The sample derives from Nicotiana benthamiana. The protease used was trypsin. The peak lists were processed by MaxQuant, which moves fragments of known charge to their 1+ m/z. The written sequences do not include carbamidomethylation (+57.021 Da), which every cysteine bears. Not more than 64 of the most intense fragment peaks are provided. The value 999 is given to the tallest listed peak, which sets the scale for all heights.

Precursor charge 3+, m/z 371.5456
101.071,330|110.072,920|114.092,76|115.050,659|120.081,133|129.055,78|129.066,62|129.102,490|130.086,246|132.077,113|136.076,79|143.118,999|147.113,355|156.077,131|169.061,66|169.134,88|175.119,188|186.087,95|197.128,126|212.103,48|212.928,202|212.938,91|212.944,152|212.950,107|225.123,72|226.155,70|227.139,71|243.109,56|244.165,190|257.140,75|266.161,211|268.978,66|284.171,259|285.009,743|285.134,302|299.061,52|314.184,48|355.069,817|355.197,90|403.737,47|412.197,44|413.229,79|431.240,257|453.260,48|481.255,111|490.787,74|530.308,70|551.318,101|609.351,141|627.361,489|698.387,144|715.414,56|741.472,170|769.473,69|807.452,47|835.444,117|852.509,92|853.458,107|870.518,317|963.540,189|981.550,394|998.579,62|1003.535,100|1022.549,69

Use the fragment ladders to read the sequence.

The precursor at m/z 371.5456 with charge 3+ has a neutral mass of 1111.615 Da.

y fragments, read from the C-terminus, starting with one water and one proton (19.018):
y1 147.113: +128.095 = K
y2 284.171: +137.058 = H
y3 431.240: +147.069 = F
y? 769.473: +338.233 = residues left unassigned
y? 870.518: +101.045 = T
y? 998.579: +128.061 = Q
Going from the last y ion to the whole peptide (MH+): 114.04 = tentatively N, or G + G

From the N-terminus, the b series, with one proton (1.007) as its origin:
b? 115.050: +114.043 = tentatively N, or G + G
b? 243.109: +128.059 = Q

That gives [114.043]QT[338.233]FHK; these steps do not settle the rest.

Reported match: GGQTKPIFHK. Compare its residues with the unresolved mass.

The gap of 114.043 is GG, calculated 114.043.
The gap of 338.233 is KPI, calculated 338.232.
Peptide mass: 1111.614 Da (calculated).

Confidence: near certain, 99%
What each peak is: 101.071 = immonium Q; 110.072 = immonium H; 115.050 = b2; 120.081 = immonium F; 129.102 = y1-H2O; 130.086 = y1-NH3; 147.113 = y1; 243.109 = b3; 266.161 = y2-H2O; 284.171 = y2; 413.229 = y3-H2O; 431.240 = y3; 490.787 = y8-H2O++; 769.473 = y6; 852.509 = y7-H2O; 870.518 = y7; 981.550 = y8-NH3; 998.579 = y8